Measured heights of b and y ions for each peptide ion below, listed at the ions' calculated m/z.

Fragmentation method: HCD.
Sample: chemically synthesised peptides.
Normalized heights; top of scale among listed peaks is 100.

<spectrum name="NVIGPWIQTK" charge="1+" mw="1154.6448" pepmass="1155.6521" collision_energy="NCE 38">
<mzs>147.113 214.119 248.160 327.203 376.219 384.224 481.277 489.303 667.356 675.382 772.435 829.457 942.541</mzs>
<intensities>14 100 41 23 44 10 5 60 13 9 26 29 9</intensities>
<ion>"y1" "b2" "y2" "b3" "y3" "b4" "b5" "y4" "b6" "y5" "y6" "y7" "y8"</ion>
</spectrum>

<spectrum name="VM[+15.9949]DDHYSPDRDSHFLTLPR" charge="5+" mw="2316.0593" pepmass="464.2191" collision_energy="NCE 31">
<mzs>136.589 175.119 247.111 272.172 307.616 362.138 385.256 389.147 414.563 432.663 449.847 477.165 478.858 485.256 485.777 486.303 514.267 568.622 599.388 614.224 652.650 674.267 717.783 727.381 746.456 770.897 786.313 852.429</mzs>
<intensities>1 13 3 32 1 1 18 1 1 1 1 1 1 3 2 100 3 3 49 5 2 6 7 8 13 5 8 4</intensities>
<ion>"y2^2" "y1" "b2" "y2" "b5^2" "b3" "y3" "b6^2" "y10^3" "b7^2" "b11^3" "b4" "b12^3" "y12^3" "y8^2" "y4" "y13^3" "y14^3" "y5" "b5" "y16^3" "b11^2" "b12^2" "y12^2" "y6" "y13^2" "b13^2" "y14^2"</ion>
</spectrum>

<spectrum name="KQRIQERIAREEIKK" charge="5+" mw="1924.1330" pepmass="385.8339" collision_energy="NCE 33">
<mzs>147.113 194.650 257.161 275.208 375.228 381.572 388.292 392.227 401.743 424.586 437.261 467.272 470.276 470.278 493.803 504.967 513.290 550.985 557.000 562.338</mzs>
<intensities>29 3 1 5 2 1 2 4 1 2 15 4 3 3 3 7 15 100 50 1</intensities>
<ion>"y1" "y3^2" "b2" "y2" "b9^3" "y9^3" "y3" "b6^2" "y6^2" "y10^3" "y7^2" "y11^3" "b11^3" "b7^2" "y8^2" "y12^3" "b12^3" "b13^3" "y13^3" "b9^2"</ion>
</spectrum>

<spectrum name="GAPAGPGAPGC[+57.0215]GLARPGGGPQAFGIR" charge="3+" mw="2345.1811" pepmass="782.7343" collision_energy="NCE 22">
<mzs>129.066 175.119 226.119 297.156 354.177 423.235 451.230 480.257 508.251 528.783 579.289 606.833 642.352 645.822 691.389 727.405 807.420 835.931 884.457 919.976 948.487 997.013 1025.524 1056.558 1061.042 1109.569</mzs>
<intensities>2 1 22 22 67 2 13 1 5 1 42 2 2 3 1 2 1 2 100 8 6 92 49 2 13 5</intensities>
<ion>"b2" "y1" "b3" "b4" "b5" "y8^2" "b6" "y10^2" "b7" "y11^2" "b8" "y12^2" "y13^2" "b15^2" "y6" "y15^2" "y16^2" "y17^2" "y18^2" "y19^2" "y20^2" "y21^2" "y22^2" "y11" "y23^2" "y24^2"</ion>
</spectrum>

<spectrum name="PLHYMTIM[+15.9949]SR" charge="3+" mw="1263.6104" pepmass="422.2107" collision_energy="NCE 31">
<mzs>174.605 175.119 211.144 256.137 261.639 262.151 321.657 348.203 372.181 409.186 511.266 522.270 527.744 584.286 623.318 642.307 743.354 754.359 917.422</mzs>
<intensities>2 29 2 21 4 45 4 100 8 79 63 38 12 4 50 15 19 12 16</intensities>
<ion>"b3^2" "y1" "b2" "b4^2" "y4^2" "y2" "b5^2" "b3" "b6^2" "y3" "b4" "y4" "y8^2" "y9^2" "y5" "b5" "b6" "y6" "y7"</ion>
</spectrum>

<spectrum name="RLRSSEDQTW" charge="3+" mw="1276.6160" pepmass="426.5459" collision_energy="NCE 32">
<mzs>205.097 300.682 306.145 365.204 422.717 486.746 537.270 844.427</mzs>
<intensities>16 2 3 7 100 26 6 1</intensities>
<ion>"y1" "b5^2" "y2" "b6^2" "b7^2" "b8^2" "b9^2" "b7"</ion>
</spectrum>